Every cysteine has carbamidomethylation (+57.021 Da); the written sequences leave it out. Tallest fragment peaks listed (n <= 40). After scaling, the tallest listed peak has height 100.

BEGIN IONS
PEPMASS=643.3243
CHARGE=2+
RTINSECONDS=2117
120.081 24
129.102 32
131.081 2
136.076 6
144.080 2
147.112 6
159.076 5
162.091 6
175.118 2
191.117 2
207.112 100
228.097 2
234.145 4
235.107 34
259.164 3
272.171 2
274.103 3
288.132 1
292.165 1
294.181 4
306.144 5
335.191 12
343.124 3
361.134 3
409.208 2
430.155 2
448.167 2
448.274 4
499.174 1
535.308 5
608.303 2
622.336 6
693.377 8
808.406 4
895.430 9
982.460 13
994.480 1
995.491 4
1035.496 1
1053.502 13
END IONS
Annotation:
147.112,y(1)
294.181,y(2)
409.208,y(3)
608.303,y(5)
994.480,y(9)
292.165,b(2)
129.102,y(1)-H2O
120.081,immonium F
136.076,immonium Y
Proposed peptides:
  YKGDLTAQDFK (fairly confident, 90%)
Mods: none
Elemental formula: C58H88N14O19
Mass error: -0.8 ppm
Protein: Uncharacterized protein (HMPREF9195_00544, A0AA87NTT5)
Residues whose order the peaks leave open: Y1-K2, G3-T6, A7-Q8
Probably co-isolated: SFASSDASSITSK, 2+, precursor 644.31. Ions: y(2) 234.145, b(2) 235.107, b(3) 306.144, y(3) 335.191, y(4) 448.274, y(5) 535.308, y(6) 622.336, y(7) 693.377, y(8) 808.406, y(9) 895.430, y(10) 982.460, y(11) 1053.502

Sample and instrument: The sample: material: cell pellet. The protease used was trypsin. The instrument in this experiment was Q Exactive.